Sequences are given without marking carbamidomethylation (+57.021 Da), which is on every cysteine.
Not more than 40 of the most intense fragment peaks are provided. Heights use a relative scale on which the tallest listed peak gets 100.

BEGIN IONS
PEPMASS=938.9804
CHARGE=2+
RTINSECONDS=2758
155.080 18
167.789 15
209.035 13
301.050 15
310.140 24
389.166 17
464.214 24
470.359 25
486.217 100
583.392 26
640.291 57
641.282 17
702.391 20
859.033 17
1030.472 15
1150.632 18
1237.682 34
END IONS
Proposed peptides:
1. KPVPADTTQIVSPGPPDAS 0.60
Neutral mass: 1875.946 Da
Assignments:
155.080: int(PG)
310.140: int(PPD)
389.166: y4+
464.214: int(PGPPD)
486.217: y5+
640.291: y7+
1150.632: b11+
1237.682: b12+

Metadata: Material from Nitrospira moscoviensis was analysed. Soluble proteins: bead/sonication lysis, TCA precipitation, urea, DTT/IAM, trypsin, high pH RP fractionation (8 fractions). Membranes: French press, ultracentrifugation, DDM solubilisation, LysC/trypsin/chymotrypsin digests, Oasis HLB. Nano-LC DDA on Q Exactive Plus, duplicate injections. The sample: run type: fraction series; strain: M-1; genome: NZ_CP011801.1; material: cells; medium: NOB mineral salts medium with nitrite; setting: membrane bioreactor, steady state; extract: soluble protein fraction, high pH reversed-phase fractionated; fraction: high pH fraction 3. The digest was prepared with trypsin.